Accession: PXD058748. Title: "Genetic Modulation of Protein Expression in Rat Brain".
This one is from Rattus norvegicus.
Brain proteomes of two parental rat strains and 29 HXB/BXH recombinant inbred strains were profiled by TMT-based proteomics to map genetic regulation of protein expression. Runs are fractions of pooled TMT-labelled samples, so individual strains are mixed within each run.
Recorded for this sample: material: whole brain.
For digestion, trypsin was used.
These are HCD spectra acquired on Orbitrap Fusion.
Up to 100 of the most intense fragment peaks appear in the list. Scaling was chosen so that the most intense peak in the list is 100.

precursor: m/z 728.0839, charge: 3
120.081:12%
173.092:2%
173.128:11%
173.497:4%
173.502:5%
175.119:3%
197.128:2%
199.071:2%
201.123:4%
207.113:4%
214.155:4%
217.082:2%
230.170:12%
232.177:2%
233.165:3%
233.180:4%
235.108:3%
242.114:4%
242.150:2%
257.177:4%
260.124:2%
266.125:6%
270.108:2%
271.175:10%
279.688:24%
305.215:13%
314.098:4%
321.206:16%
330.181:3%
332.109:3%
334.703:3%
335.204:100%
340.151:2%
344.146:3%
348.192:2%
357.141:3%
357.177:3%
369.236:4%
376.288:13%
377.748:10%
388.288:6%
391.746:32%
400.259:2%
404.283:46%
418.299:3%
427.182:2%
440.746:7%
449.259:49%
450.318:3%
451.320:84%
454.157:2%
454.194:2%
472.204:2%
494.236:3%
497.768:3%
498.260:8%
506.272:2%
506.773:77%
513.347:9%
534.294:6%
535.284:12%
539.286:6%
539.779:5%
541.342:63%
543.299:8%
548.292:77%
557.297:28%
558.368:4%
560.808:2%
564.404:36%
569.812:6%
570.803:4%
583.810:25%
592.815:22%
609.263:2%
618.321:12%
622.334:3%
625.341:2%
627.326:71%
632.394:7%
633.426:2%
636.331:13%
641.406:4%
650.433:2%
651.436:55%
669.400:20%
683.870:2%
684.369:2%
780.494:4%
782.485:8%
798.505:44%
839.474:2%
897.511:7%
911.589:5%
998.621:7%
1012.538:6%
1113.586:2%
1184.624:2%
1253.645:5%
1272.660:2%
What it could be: {"[+304.2071]-VHQLDDTASIFSLK[+304.2071]": "99%"}
Molecular formula: C86[13C]14H162N20[15N]4O29 | Calculated mass: 2181.2291 Da | Cleavages seen: 13 of 13 | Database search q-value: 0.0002 | From protein: Cyclin-dependent kinase 18 (Cdk18, O35832) | Observed mass: 2181.230 Da
Peak annotations: [(120.08, "immonium F"), (173.09, "internal TA"), (173.13, "internal SI-CO"), (199.07, "internal DT-H2O"), (201.12, "internal SI"), (207.11, "internal FS-CO"), (214.16, "internal QL-CO"), (217.08, "internal DT"), (235.11, "internal FS"), (242.11, "internal TAS-H2O"), (242.15, "internal QL"), (260.12, "internal TAS"), (266.13, "internal HQ"), (271.18, "b2++"), (305.22, "intact tag"), (314.10, "internal DDT-H2O"), (330.18, "internal SIF-H2O"), (332.11, "internal DDT"), (335.20, "b3++"), (344.15, "internal LDD"), (348.19, "internal SIF"), (357.18, "internal QLD"), (376.29, "a1"), (391.75, "b4++"), (404.28, "b1"), (440.75, "b5-NH3++"), (449.26, "b5++"), (451.32, "y1"), (472.20, "internal QLDD"), (494.24, "internal HQLD"), (497.77, "b6-H2O++"), (498.26, "b6-NH3++"), (506.77, "b6++"), (513.35, "a2"), (541.34, "b2"), (548.29, "b7-H2O++"), (557.30, "b7++"), (564.40, "y2"), (583.81, "b8-H2O++"), (592.82, "b8++"), (627.33, "b9-H2O++"), (633.43, "y3-H2O"), (636.33, "b9++"), (641.41, "a3"), (651.44, "y3"), (669.40, "b3"), (683.87, "b10-H2O++"), (684.37, "b10-H2O++ 13C"), (780.49, "y4-H2O"), (782.49, "b4"), (798.51, "y4"), (897.51, "b5"), (911.59, "y5"), (998.62, "y6"), (1012.54, "b6"), (1113.59, "b7"), (1184.62, "b8"), (1253.65, "b9-H2O")]